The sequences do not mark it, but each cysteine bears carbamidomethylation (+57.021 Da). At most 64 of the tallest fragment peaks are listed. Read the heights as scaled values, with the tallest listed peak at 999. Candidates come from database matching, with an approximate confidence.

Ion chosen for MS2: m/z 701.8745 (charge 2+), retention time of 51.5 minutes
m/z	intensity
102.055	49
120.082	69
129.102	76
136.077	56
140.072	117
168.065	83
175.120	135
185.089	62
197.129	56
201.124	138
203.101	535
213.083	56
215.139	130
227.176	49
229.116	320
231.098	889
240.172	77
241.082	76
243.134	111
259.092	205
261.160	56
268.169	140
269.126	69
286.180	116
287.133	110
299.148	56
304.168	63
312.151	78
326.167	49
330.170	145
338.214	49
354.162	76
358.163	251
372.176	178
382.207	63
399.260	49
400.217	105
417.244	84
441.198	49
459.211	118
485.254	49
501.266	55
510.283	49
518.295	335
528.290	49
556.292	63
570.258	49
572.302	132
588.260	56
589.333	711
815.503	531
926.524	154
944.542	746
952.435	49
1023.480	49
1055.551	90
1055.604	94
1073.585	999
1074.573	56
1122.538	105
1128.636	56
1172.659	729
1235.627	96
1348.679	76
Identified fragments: y(1) 175.12; y(3) 417.24; y(4) 518.30; y(5) 589.33; y(7) 815.50; y(8) 944.54; y(9) 1073.59; y(10) 1172.66; b(2) 231.10; b(3) 330.17; b(4) 459.21; b(5) 588.26; y(2)-NH3 287.13; y(3)-NH3 400.22; y(4)-NH3 501.27; y(5)-NH3 572.30; y(8)-H2O 926.52; y(9)-H2O 2+ 528.29; b(3)-H2O 312.15; b(4)-H2O 441.20; a(2) 203.10; int. TL-H2O 197.13; int. TL 215.14; int. LL 227.18; int. EE-H2O 241.08; int. EL 243.13; int. EE 259.09; int. LAT-H2O 268.17; int. LAT 286.18; int. EVE 358.16; int. EEL 372.18; int. LLAT 399.26; imm. E 102.06
Peptide matches:
- TEVEELLATLER (high, 99%)
Formula: C60H103N15O23; Calculated mass: 1401.7351 Da; Explained intensity: 77%; Bond coverage: 8 of 11; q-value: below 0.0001; Observed mass: 1401.734 Da

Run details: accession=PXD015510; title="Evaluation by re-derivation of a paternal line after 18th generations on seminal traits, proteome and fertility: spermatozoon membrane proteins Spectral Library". The sample was obtained from Oryctolagus cuniculus cuniculus. The sample: strain: paternal line R; material: spermatozoa. The protease here was trypsin. Instrument: TripleTOF 5600.